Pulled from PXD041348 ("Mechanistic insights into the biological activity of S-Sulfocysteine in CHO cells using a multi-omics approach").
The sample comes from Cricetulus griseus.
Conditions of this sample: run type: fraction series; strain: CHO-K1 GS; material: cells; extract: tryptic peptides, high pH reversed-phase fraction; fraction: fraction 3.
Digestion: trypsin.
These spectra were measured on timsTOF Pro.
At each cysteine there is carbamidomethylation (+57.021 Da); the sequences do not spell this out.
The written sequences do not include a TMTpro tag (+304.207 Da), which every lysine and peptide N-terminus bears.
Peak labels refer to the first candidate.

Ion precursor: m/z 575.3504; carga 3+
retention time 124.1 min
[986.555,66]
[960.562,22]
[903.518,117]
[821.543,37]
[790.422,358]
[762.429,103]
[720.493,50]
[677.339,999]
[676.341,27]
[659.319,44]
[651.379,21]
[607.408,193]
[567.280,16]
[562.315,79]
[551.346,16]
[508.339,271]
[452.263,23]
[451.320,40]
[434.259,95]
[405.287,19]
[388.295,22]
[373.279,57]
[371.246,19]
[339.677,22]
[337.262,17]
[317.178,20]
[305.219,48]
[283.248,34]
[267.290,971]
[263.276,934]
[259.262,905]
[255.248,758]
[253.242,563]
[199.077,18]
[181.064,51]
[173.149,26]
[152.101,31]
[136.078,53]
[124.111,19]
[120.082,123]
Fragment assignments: 451.320 y1 | 508.339 y2 | 607.408 y3 | 720.493 y4 | 821.543 y5 | 434.259 b1 | 562.315 b2 | 677.339 b3 | 790.422 b4 | 903.518 b5 | 659.319 b3-H2O | 986.555 b6-H2O | 762.429 a4
Likeliest peptide: EQDLITIVGK [99%]
Mods: only the fixed ones; Calculated monoisotopic mass: 1723.0377 Da; Intensity explained: 34%; Cleavages seen: 9 of 9; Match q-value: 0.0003; Protein: Vigilin (Hdlbp, G3H4V0); Protein's organism: Cricetulus griseus; Measured neutral mass: 1723.029 Da; Residues whose order the peaks leave open: none